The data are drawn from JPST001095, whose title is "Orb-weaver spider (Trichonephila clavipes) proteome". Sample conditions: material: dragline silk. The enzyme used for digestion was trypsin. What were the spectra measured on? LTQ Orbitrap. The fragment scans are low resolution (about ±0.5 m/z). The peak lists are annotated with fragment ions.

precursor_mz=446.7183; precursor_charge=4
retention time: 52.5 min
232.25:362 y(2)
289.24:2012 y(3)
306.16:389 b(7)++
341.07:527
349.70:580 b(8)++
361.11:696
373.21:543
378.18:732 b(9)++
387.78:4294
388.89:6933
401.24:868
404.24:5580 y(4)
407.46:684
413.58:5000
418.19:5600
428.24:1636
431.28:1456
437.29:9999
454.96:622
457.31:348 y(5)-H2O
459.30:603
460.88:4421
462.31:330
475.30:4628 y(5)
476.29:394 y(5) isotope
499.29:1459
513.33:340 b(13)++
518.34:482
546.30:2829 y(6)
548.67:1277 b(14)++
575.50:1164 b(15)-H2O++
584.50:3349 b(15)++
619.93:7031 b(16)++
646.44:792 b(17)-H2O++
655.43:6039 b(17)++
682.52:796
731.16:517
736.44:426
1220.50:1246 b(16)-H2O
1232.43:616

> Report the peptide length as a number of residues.
Number of residues: 22.

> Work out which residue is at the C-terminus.
It is arginine (R).

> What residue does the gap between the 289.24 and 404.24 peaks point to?
Taking the difference yields 115.00, in agreement with aspartate (D), residue mass 115.03.

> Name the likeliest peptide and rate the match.
GRGPGGESGGAAAAAAAADGGR [almost certain, 98%]

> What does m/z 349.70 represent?
m/z 349.70: b(8)++, the first 8 residues (GRGPGGES), charge 2+.